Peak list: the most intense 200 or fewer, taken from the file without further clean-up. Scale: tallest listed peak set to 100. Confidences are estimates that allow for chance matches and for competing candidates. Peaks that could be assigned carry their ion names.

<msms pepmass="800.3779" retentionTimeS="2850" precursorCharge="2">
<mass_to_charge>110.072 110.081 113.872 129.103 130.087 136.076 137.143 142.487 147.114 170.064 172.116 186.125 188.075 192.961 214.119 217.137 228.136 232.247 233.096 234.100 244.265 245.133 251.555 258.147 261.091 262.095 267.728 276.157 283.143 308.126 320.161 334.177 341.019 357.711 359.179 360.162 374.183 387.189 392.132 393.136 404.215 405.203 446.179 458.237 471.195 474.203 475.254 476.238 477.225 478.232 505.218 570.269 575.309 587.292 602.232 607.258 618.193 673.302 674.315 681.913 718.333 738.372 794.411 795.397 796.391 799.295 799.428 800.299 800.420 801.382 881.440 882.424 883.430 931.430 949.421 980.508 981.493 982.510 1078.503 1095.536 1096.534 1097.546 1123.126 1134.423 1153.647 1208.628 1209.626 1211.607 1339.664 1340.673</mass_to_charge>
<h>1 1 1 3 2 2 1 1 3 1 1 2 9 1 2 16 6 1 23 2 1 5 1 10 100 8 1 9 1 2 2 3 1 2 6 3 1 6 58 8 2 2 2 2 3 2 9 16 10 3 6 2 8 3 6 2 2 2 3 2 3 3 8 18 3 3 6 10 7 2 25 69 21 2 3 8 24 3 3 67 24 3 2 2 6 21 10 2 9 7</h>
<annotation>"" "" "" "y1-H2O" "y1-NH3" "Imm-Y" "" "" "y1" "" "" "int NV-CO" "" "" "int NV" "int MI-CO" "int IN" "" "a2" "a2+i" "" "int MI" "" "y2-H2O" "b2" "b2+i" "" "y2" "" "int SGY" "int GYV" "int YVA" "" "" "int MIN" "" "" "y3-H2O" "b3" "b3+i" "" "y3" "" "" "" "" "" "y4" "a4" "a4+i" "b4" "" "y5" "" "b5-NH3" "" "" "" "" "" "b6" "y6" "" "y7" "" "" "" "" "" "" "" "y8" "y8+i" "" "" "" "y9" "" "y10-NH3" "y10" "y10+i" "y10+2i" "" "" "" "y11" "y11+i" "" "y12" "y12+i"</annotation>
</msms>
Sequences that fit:
  MEMINVSGYVAQ[+0.9840]EK - confident, 99%
PTMs: deamidation on Q12
Theoretical neutral mass: 1598.7320 Da
Error: +5.8 ppm
Explained intensity: 80%
Backbone bonds with an ion: 12 of 13
Neutral mass: 1598.741 Da
Order not fixed by the main ion series: M1-E2

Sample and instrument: Sample species: Homo sapiens. Proteins were digested with trypsin. The spectra were recorded with HCD fragmentation.